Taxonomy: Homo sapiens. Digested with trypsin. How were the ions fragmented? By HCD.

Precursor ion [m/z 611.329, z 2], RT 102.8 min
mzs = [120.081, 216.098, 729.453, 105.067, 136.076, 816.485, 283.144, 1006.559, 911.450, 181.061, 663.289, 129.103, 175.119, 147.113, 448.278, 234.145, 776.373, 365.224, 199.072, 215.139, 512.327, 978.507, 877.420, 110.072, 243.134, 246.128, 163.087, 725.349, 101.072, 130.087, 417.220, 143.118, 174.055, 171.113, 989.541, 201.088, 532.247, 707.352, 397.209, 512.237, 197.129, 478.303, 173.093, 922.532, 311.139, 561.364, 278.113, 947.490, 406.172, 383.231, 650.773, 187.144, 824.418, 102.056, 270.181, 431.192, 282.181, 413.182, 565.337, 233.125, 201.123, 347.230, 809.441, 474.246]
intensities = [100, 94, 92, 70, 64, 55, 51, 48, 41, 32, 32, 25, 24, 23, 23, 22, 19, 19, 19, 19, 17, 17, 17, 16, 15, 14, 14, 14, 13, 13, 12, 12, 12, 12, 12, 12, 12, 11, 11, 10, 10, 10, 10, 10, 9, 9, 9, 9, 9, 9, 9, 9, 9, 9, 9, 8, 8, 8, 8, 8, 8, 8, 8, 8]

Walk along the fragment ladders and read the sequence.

Precursor at m/z 611.329 and 2+, hence neutral mass 1220.643 Da.

y ladder, starting at 19.018 for water plus a proton, read from the C-terminus:
y1 147.113: +128.095 = K
y2 234.145: +87.032 = S
y3 347.230: +113.085 = L/I
y4 448.278: +101.048 = T
y5 561.364: +113.086 = L/I
y7 729.453: +168.089 = possibly A + P (order not shown)
y8 816.485: +87.032 = S
y9 1006.559: +190.074 = W(+3.99)
How far from the last y ion to MH+? 215.09 = possibly N + T, or Q + S (order not shown)

Start at 1.007 (a proton) and follow the b series from the N-terminus:
b2 216.098: +215.091 = possibly N + T, or Q + S (order not shown)
b3 406.172: +190.074 = W(+3.99)

Reading, N- to C-terminus: <gap 215.091>W[+3.9949]S<gap 168.089>LTLSK (unresolved stretches are given as masses). Leu and Ile weigh the same, so both are written L.

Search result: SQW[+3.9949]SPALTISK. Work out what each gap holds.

SQ weighs 215.091, for the gap of 215.091.
PA weighs 168.090, for the gap of 168.089.
The peptide's calculated mass is 1220.640 Da.

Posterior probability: 90%
Peak annotations:
147.113 → y1
234.145 → y2
347.230 → y3
448.278 → y4
561.364 → y5
729.453 → y7
816.485 → y8
1006.559 → y9
216.098 → b2
406.172 → b3
129.103 → y1-H2O
130.087 → y1-NH3
989.541 → y9-NH3
199.072 → b2-NH3
282.181 → int PAL
383.231 → int PALT
101.072 → imm. Q